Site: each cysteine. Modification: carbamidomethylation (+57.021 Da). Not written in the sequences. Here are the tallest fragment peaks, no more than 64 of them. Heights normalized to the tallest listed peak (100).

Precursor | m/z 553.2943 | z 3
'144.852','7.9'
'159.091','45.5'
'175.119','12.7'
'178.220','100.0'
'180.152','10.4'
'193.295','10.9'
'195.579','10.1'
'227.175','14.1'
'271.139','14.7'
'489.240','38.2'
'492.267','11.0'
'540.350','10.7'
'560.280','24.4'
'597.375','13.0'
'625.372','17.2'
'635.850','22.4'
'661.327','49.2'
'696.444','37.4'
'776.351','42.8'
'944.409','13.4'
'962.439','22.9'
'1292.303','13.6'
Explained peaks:
159.09 immonium W
175.12 y1
489.24 y4
560.28 y5
597.38 b4
661.33 y6
696.44 b5
776.35 y7
944.41 y8-18
962.44 y8
Sequence: IK[+114.0429]LQVWDTAGQER
How sure: almost certain
Chemical formula: C72H116N22O23
Theoretical neutral mass: 1656.8584 Da
Mass error: +1.6 ppm
From protein: Ras-related protein Rab-13 (RAB13, P51153)
Protein positions: 57-69
Organism: Homo sapiens
Order taken from the database: I1-Q4, G10-E12

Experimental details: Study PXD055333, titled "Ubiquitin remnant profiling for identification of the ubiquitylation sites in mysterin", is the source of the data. The sample derives from Homo sapiens. Recorded for this sample: strain: HEK293T; material: cells; extract: K-ε-GG ubiquitin remnant peptide enrichment. The proteins were cleaved with trypsin. Tandem mass spectra were obtained on Orbitrap Fusion Lumos by means of HCD fragmentation.